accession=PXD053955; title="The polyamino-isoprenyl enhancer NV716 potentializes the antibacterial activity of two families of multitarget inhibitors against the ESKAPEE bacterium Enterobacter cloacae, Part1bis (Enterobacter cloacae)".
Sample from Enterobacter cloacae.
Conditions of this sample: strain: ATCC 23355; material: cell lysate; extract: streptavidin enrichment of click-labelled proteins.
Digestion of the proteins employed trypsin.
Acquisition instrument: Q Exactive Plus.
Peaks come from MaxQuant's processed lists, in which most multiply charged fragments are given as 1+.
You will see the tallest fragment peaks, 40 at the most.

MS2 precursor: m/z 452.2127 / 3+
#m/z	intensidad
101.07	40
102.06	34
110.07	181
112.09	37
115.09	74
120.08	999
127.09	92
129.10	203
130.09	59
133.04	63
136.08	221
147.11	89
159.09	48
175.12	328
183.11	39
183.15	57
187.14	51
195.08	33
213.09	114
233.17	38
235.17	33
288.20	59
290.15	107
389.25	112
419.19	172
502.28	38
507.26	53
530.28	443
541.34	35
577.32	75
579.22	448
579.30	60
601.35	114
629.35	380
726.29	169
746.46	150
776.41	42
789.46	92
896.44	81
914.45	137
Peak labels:
mz,ion
102.06,imm E
112.09,imm R-NH3
120.08,imm F
133.04,imm C(cam)
175.12,y1
290.15,y2
419.19,y3
502.28,a4
530.28,b4
579.22,y4
601.35,a5
629.35,b5
726.29,y5
776.41,b6
First choice: MRLEVFC[Carbamidomethyl]EDR
Conf.: confident, 99%
Modified residues: carbamidomethylation on C7; Explained intensity: 60%; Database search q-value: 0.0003; Measured neutral mass: 1353.616 Da